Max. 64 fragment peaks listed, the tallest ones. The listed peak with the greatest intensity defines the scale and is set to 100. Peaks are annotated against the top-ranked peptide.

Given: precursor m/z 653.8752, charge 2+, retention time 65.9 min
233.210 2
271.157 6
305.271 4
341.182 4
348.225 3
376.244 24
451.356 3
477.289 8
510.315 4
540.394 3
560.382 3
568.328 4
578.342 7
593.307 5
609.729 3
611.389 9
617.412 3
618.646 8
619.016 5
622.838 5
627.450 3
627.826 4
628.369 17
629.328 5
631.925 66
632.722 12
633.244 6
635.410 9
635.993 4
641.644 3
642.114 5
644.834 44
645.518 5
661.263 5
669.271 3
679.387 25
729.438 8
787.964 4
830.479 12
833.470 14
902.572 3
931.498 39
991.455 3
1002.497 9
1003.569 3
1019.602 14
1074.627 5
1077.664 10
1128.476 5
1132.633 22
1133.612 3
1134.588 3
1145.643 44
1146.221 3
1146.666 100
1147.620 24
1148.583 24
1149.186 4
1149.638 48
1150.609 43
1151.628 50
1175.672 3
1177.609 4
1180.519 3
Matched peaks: 628.37 y5 | 830.48 y7 +TT | 931.50 y8 +T | 376.24 b1 +[TMTpro]-A | 477.29 b2 +T | 578.34 b3 +T | 679.39 b4 +T | 833.47 b6 +PG | 1132.63 b8 +WL
Peptide call: [TMTpro]-ATTTPGWLR
Match probability: 0.99
Modified residues: a TMTpro tag on the N-terminus
Molecular formula: C53[13C]7H96N14[15N]2O16
Calculated monoisotopic mass: 1305.7366 Da
Mass error: -0.6 ppm
Protein match: Penicillin amidase family protein (KY5_0496c, A0A291Q1Z8)
Protein's organism: Streptomyces formicae
Observed mass: 1305.736 Da
Stretches of unproven order: P5-G6, W7-L8

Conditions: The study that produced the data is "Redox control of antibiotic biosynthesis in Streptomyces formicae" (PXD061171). The sample was obtained from Streptomyces formicae. Recorded for this sample: material: whole-cell biomass; medium: SFM agar; time: 5 days growth. Protease: trypsin. Instrument and fragmentation method: Orbitrap Eclipse, CID.